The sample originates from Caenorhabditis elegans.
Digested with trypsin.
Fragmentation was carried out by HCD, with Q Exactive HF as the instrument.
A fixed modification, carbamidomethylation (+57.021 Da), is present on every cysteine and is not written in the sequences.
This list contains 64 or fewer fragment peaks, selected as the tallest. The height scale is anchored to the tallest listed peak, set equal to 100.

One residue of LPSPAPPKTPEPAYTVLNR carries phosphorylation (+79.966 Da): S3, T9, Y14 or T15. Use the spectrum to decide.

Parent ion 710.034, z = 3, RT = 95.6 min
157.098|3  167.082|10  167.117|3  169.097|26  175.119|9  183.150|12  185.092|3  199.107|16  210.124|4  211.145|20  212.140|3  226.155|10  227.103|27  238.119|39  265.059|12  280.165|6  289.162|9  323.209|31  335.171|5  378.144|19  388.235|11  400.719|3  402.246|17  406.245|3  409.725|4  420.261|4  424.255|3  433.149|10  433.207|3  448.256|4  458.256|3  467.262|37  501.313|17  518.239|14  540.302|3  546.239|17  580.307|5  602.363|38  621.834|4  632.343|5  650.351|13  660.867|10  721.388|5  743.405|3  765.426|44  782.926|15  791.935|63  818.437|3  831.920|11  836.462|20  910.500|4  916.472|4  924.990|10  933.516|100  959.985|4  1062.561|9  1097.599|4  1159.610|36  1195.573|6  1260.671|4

ion(s): b3+ at 378.144, b5+ at 546.239 and y14++ at 791.935 | fits: S3 | does not fit: T9. The site that agrees with y6+ at 765.426, y14++ at 791.935 and y8+ at 933.516 is S3 and not Y14. Looking at y6+ at 765.426, y14++ at 791.935 and y8+ at 933.516, the match is with S3, not with T15. Localized to S3: LPS[Phospho]PAPPKTPEPAYTVLNR.

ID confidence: near certain, 99%
Matched peaks: 169.097 [int(PA)], 175.119 [y1+], 183.150 [a2+], 199.107 [int(TP)], 211.145 [b2+], 226.155 [int(PK)], 227.103 [int(PE)], 265.059 [int(PS[Phospho])], 280.165 [b3-H3PO4+], 289.162 [y2+], 323.209 [int(PPK)], 378.144 [b3+], 402.246 [y3+], 409.725 [y7-H2O++], 424.255 [int(PPKT)], 433.149 [int(PS[Phospho]PA)], 433.207 [int(PAYT)], 448.256 [b5-H3PO4+], 458.256 [y8-H2O++], 467.262 [y8++], 501.313 [y4+], 518.239 [a5+], 546.239 [b5+], 580.307 [y10++], 602.363 [y5+], 621.834 [y11-H2O++], 650.351 [int(PPKTPE)], 743.405 [y13++], 765.426 [y6+], 782.926 [y14-H2O++], 791.935 [y14++], 836.462 [y7+], 910.500 [y17-H3PO4++], 933.516 [y8+], 1062.561 [y9+], 1097.599 [b11-H3PO4+], 1159.610 [y10+], 1195.573 [b11+], 1260.671 [y11+]